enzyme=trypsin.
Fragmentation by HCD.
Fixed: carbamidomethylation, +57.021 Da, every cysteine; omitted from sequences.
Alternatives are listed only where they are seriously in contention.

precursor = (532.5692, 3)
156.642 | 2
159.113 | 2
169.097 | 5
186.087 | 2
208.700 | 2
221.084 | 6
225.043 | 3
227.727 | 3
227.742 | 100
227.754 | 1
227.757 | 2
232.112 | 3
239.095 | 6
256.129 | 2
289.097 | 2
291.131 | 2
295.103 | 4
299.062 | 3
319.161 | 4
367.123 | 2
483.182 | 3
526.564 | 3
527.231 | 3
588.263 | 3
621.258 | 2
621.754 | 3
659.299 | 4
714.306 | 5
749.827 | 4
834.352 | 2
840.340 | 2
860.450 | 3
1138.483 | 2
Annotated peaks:
mz,ion
319.161,y3 +GDK
588.263,y6 +GPD
659.299,y7 +A
621.258,y12++
714.306,y14++ +SV
749.827,y15++ +A
169.097,b2 +PA
256.129,b3 +S
526.564,precursor-H2O+++
621.754,y12++ isotope
ID: PASVSENHDAGPDGDK
Probability correct: 90%
Modified residues: none | Calculated monoisotopic mass: 1594.6859 Da | Error: -0.1 ppm | Cleavages seen: 7 of 15 | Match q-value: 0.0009